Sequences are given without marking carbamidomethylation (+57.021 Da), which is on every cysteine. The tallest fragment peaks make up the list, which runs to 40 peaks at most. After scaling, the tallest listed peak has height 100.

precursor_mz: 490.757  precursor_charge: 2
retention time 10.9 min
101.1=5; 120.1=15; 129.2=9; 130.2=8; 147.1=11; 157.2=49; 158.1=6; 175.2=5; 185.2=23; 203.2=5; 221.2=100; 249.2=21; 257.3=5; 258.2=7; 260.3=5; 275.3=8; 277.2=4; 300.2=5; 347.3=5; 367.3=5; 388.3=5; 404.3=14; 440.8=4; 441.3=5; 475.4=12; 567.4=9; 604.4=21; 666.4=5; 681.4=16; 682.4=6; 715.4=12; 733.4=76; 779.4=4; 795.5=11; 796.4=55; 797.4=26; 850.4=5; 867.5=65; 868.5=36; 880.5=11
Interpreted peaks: 129.2 y1-H2O, 147.1 y1, 157.2 a2, 185.2 b2, 260.3 y2, 275.3 y5-H2O++, 300.2 b3, 347.3 y3, 404.3 y4, 567.4 y5, 681.4 y6, 682.4 y6 isotope, 779.4 y7-NH3, 796.4 y7, 797.4 y7 isotope, 850.4 y8-NH3, 867.5 y8, 868.5 y8 isotope
Proposed sequence: IADNYGSLK
Match probability: 0.99
Calculated mass: 979.4975 Da; Cleavages seen: 8 of 8; Protein's organism: Nitrosopumilus maritimus; Observed mass: 979.499 Da

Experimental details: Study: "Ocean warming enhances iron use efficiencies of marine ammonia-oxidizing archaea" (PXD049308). The sample was sourced from Nitrosopumilus maritimus SCM1. Conditions of this sample: strain: SCM1; material: whole cells; medium: trace metal clean medium with 1 mM ammonia. The peptides result from digestion with trypsin. Instrument used: Orbitrap Fusion. Fragment tolerance: 0.5 m/z.